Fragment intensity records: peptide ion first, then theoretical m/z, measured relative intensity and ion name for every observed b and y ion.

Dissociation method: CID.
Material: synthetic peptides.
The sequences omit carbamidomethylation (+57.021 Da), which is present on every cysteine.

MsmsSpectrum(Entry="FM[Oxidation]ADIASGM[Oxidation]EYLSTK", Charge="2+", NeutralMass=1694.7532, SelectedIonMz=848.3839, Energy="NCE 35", mz=[295.111, 335.193, 366.148, 448.277, 481.175, 594.259, 611.340, 665.296, 701.332, 740.383, 752.328, 809.350, 887.418, 944.439, 956.385, 1031.471, 1085.428, 1102.509, 1215.593, 1248.491, 1330.620, 1361.575, 1401.657, 1448.607, 1549.655], intensity=[9, 11, 5, 8, 17, 21, 8, 20, 2, 7, 9, 3, 5, 35, 3, 75, 6, 100, 19, 6, 12, 14, 32, 3, 1], annotation=["b2", "y3", "b3", "y4", "b4", "b5", "y5", "b6", "y13++", "y6", "b7", "b8", "y7", "y8", "b9", "y9", "b10", "y10", "y11", "b11", "y12", "b12", "y13", "b13", "b14"])

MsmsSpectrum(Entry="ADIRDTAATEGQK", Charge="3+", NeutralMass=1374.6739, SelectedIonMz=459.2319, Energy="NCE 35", mz=[147.113, 187.071, 231.121, 281.645, 286.145, 300.155, 317.164, 332.193, 336.669, 352.682, 372.188, 403.206, 407.706, 461.235, 522.751, 538.770, 551.262, 562.283, 571.283, 595.312, 615.291, 633.320, 652.826, 672.331, 704.357, 743.368, 814.405], intensity=[3, 18, 3, 30, 3, 3, 41, 36, 23, 12, 100, 3, 76, 3, 23, 15, 3, 80, 6, 36, 59, 100, 11, 26, 11, 52, 15], annotation=["y1", "b2", "y4++", "y5++", "b5++", "b3", "y6++", "y3", "b6++", "y7++", "b7++", "y8++", "b8++", "y4", "b10++", "y10++", "b11++", "y5", "b5", "y11++", "b12++", "y6", "y12++", "b6", "y7", "b7", "b8"])

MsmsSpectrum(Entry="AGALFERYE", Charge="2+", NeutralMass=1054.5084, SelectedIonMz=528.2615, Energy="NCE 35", mz=[200.103, 311.124, 313.187, 372.172, 373.203, 428.714, 454.735, 460.255, 464.232, 467.225, 492.743, 589.298, 596.267, 743.336, 745.399, 856.420, 908.462, 927.457], intensity=[13, 9, 20, 2, 3, 9, 13, 25, 16, 21, 8, 11, 56, 100, 15, 16, 16, 2], annotation=["b3", "y2", "b4", "y5++", "b7++", "y6++", "b8++", "b5", "y7++", "y3", "y8++", "b6", "y4", "y5", "b7", "y6", "b8", "y7"])

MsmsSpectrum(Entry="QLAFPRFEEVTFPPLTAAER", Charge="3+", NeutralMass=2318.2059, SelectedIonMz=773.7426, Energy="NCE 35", mz=[379.214, 427.740, 446.236, 460.255, 501.274, 547.283, 551.798, 557.308, 559.785, 601.332, 609.319, 659.843, 660.367, 665.854, 730.375, 733.377, 757.420, 854.473, 860.478, 930.486, 937.496, 989.520, 1001.541, 1004.020, 1039.539, 1073.054, 1102.589, 1118.563, 1201.658, 1217.631, 1318.679, 1465.747], intensity=[2, 58, 2, 2, 10, 5, 2, 1, 1, 3, 5, 11, 19, 2, 2, 30, 21, 100, 2, 7, 2, 2, 12, 3, 15, 1, 5, 1, 1, 2, 3, 8], annotation=["y7++", "y8++", "y4", "b4", "y9++", "y5", "y10++", "b5", "b9++", "y11++", "b10++", "b11++", "y6", "y12++", "y13++", "b12++", "y7", "y8", "b7", "y16++", "b16++", "b8", "y9", "y17++", "y18++", "b19++", "y10", "b9", "y11", "b10", "b11", "b12"])

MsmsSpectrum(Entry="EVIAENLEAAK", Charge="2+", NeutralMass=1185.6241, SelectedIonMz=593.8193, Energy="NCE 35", mz=[218.150, 229.118, 289.187, 342.202, 413.239, 418.230, 423.222, 479.764, 529.298, 531.314, 542.282, 645.357, 656.325, 769.409, 774.399, 845.436, 898.452, 958.520, 969.489, 1040.526, 1057.589], intensity=[7, 22, 20, 12, 8, 25, 7, 87, 23, 23, 8, 68, 2, 5, 70, 100, 5, 55, 5, 18, 5], annotation=["y2", "b2", "y3", "b3", "b4", "y4", "y8++", "y9++", "y10++", "y5", "b5", "y6", "b6", "b7", "y7", "y8", "b8", "y9", "b9", "b10", "y10"])

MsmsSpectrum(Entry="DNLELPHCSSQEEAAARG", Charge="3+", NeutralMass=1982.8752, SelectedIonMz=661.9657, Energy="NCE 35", mz=[230.077, 232.140, 303.178, 343.161, 352.172, 374.215, 410.203, 416.201, 445.252, 459.717, 472.204, 490.219, 503.233, 533.735, 574.294, 577.251, 583.249, 585.288, 641.280, 651.778, 682.341, 700.305, 703.337, 705.801, 756.847, 770.323, 805.841, 819.400, 821.368, 831.396, 841.360, 876.878, 877.910, 918.428, 934.931, 954.929, 979.430, 1005.460, 1066.462, 1153.494], intensity=[17, 3, 6, 8, 1, 17, 3, 4, 20, 3, 17, 10, 7, 23, 39, 8, 13, 34, 30, 14, 4, 85, 17, 24, 79, 27, 14, 4, 100, 7, 34, 7, 62, 3, 3, 4, 4, 4, 3, 1], annotation=["b2", "y2", "y3", "b3", "y7++", "y4", "b7++", "y8++", "y5", "y9++", "b4", "b8++", "y10++", "b9++", "y6", "b10++", "y11++", "b5", "b11++", "y12++", "b6", "y13++", "y7", "b12++", "y14++", "b13++", "b14++", "b7", "y15++", "y8", "b15++", "b16++", "y16++", "y9", "y17++", "b17++", "b8", "y10", "b9", "b10"])

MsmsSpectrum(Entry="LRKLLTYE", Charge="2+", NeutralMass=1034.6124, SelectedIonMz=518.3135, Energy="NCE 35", mz=[148.060, 270.192, 311.124, 312.731, 363.255, 398.287, 412.171, 444.787, 461.771, 511.371, 624.456, 638.340, 725.503, 766.435, 888.567], intensity=[4, 8, 76, 1, 8, 11, 11, 100, 6, 20, 83, 2, 51, 8, 14], annotation=["y1", "b2", "y2", "b5++", "b6++", "b3", "y3", "b7++", "y7++", "b4", "b5", "y5", "b6", "y6", "b7"])

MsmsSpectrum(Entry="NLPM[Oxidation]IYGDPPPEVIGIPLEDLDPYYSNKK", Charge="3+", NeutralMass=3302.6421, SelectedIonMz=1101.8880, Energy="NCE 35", mz=[585.307, 748.370, 791.393, 805.391, 876.446, 899.462, 920.418, 1144.096, 1192.623, 1250.136, 1278.647, 1360.179, 1416.721, 1538.765, 1581.780], intensity=[1, 4, 9, 1, 2, 7, 6, 4, 100, 5, 12, 13, 4, 2, 4], annotation=["b5", "b6", "y13++", "b7", "y15++", "y7", "b8", "y20++", "y21++", "y22++", "y23++", "y24++", "y25++", "y27++", "y13"])